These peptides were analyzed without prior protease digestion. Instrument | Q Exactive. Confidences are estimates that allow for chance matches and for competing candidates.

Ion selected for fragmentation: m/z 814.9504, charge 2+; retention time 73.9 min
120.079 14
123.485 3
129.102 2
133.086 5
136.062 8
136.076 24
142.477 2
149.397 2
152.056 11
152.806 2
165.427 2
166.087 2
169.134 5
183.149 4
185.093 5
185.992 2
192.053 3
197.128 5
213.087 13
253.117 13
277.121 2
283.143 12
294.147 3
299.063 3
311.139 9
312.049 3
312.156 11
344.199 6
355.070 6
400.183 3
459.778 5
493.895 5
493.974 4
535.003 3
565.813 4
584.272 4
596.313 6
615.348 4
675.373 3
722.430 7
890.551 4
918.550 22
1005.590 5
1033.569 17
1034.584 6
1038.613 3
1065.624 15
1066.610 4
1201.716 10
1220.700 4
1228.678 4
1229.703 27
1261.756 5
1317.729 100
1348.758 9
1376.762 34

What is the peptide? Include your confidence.
DPVPNGLRALPVFYA
Confidence in the match: 99%

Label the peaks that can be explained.
y2 253.117, y3 400.183, y5 596.313, y11 1220.700, y12 1317.729, b2 213.087, b3 312.156, b10 1033.569, b11²⁺ 565.813, b12 1229.703, b12²⁺ 615.348, b13 1376.762, b3-H2O 294.147, a2 185.093, internal PV-CO 169.134, internal PV 197.128, internal FY-CO 283.143, internal FY 311.139, internal PVF 344.199, imm. F 120.079, imm. Y 136.076

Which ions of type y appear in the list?
y2, y3, y5, y11 and y12.

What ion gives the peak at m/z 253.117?
You are looking at y2 at m/z 253.117, which corresponds to the last 2 residues (YA), charge 1+.

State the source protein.
Sodium-dependent phosphate transporter 1 (SLC20A1, Q8WUM9), residues 189 to 203 (other genes whose proteins hold it: 1).